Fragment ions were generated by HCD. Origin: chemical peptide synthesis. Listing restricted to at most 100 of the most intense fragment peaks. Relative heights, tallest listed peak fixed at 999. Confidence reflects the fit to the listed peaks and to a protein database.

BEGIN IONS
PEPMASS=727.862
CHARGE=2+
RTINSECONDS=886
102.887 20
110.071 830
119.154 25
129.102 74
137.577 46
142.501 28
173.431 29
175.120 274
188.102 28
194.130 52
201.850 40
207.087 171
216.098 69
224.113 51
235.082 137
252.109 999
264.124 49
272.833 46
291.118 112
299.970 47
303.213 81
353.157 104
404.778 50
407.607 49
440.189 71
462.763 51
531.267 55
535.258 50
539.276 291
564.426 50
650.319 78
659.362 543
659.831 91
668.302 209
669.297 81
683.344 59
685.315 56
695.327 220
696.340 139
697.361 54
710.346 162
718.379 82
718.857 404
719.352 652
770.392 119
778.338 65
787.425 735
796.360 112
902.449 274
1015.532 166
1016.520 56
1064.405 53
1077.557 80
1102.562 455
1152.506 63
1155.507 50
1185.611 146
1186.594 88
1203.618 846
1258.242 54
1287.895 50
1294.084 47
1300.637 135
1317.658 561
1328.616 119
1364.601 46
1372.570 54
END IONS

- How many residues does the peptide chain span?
  It has 12 residues.

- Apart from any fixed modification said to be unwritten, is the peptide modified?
  Yes. Modification(s): carbamidomethylation on C9.

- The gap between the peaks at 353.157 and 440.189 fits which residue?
  They sit 87.032 apart, and that matches serine (S) (residue mass 87.032).

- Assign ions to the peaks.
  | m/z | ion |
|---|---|
| 175.12 | y1 +R |
| 303.21 | y2 +K |
| 659.36 | y5 +PC[+57.0215]V |
| 787.43 | y6 +Q |
| 902.45 | y7 +D |
| 1015.53 | y8 +L |
| 1102.56 | y9 +S |
| 1203.62 | y10 +T |
| 1317.66 | y11 +N |
| 252.11 | b2 +HN |
| 353.16 | b3 +T |
| 440.19 | b4 +S |
| 668.30 | b6 +LD |
| 796.36 | b7 +Q |
| 1152.51 | b10 +PC[+57.0215]V |
| 770.39 | y6-NH3 |
| 1185.61 | y10-H2O |
| 1186.59 | y10-NH3 |
| 1300.64 | y11-NH3 |
| 650.32 | y11-H2O^2 |
| 235.08 | b2-NH3 |
| 535.26 | b5-H2O |
| 778.34 | b7-H2O |
| 224.11 | a2 |
| 718.86 | prec-H2O^2 |
| 719.35 | prec-NH3^2 |
| 188.10 | NT-CO internal |
| 216.10 | NT internal |
| 110.07 | imm H |

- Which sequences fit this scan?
  1) HNTSLDQPC[+57.0215]VKR, 0.99

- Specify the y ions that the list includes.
  y1, y2, y5, y6, y7, y8, y9, y10 and y11.

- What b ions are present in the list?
  b2, b3, b4, b6, b7 and b10.